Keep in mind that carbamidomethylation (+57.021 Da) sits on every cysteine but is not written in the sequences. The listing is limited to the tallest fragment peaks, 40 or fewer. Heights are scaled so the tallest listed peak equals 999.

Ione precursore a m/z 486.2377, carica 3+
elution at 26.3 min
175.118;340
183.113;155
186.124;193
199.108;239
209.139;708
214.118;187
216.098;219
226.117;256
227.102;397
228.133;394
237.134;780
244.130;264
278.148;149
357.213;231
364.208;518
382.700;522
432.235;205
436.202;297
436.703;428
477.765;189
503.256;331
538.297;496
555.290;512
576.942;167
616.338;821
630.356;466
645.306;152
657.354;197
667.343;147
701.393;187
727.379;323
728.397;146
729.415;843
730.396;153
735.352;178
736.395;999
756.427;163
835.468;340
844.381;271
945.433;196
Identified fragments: 228.133 is b2; 278.148 is y5++; 555.290 is y5; 844.381 is y8; 945.433 is y9
Leading candidate: LNVNATDSSPSSHK (90%)
Modifications: none
Matched intensity: 11%
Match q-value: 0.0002
Stretches of unproven order: L1-N2, V3-A5, D7-S9, P10-K14

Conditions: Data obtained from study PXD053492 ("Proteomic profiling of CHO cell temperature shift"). Source species: Cricetulus griseus. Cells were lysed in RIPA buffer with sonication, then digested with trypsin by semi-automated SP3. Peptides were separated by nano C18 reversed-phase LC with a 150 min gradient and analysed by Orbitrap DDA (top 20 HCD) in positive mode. The sample: strain: CHO-K1 (monoclonal antibody producing); material: cells; medium: SFM-II; treatment: temperature shift to 31 °C. Protein cleavage by trypsin. The instrument was Orbitrap Eclipse, and the fragmentation method was HCD.